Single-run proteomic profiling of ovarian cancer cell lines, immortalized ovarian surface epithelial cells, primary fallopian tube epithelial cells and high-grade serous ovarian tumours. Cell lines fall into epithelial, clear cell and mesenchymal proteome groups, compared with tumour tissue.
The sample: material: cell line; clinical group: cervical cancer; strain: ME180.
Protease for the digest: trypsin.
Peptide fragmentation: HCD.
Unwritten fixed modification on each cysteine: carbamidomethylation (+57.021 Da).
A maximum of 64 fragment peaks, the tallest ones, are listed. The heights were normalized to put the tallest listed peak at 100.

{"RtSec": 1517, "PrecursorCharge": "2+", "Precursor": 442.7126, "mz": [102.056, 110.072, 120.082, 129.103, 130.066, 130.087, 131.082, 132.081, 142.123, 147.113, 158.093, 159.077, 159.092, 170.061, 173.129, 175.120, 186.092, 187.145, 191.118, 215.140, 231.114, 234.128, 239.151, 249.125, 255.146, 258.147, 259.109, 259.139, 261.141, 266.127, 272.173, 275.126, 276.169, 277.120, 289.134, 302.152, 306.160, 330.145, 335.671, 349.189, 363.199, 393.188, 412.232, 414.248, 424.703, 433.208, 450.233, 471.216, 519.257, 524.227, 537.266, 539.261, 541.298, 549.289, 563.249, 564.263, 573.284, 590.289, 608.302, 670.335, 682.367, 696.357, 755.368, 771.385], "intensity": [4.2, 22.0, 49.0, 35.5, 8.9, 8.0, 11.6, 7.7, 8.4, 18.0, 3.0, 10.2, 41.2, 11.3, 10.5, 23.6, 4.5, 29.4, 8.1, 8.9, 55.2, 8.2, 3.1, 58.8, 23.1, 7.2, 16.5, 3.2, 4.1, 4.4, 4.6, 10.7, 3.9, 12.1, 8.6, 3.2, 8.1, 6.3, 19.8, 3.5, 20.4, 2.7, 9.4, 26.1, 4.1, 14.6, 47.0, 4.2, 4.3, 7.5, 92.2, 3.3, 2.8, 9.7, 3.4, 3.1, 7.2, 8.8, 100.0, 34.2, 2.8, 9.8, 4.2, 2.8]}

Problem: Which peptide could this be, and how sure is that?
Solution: EFASSSTR
Reliability: 99%

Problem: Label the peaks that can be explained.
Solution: 102.06 is a1, 120.08 is imm(F), 131.08 is internal AS-CO, 158.09 is y1-NH3, 159.08 is internal AS, 175.12 is y1, 249.13 is a2, 259.11 is b2-H2O, 259.14 is y2-NH3, 276.17 is y2, 277.12 is b2, 330.15 is b3-H2O, 363.20 is y3, 433.21 is y4-NH3, 450.23 is y4, 519.26 is y5-H2O, 537.27 is y5, 590.29 is y6-H2O, 608.30 is y6, 755.37 is y7

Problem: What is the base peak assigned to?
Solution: It is y6 at m/z 608.302: the last 6 residues (ASSSTR), charge 1+.

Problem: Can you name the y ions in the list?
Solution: y1, y2, y3, y4, y5, y6 and y7.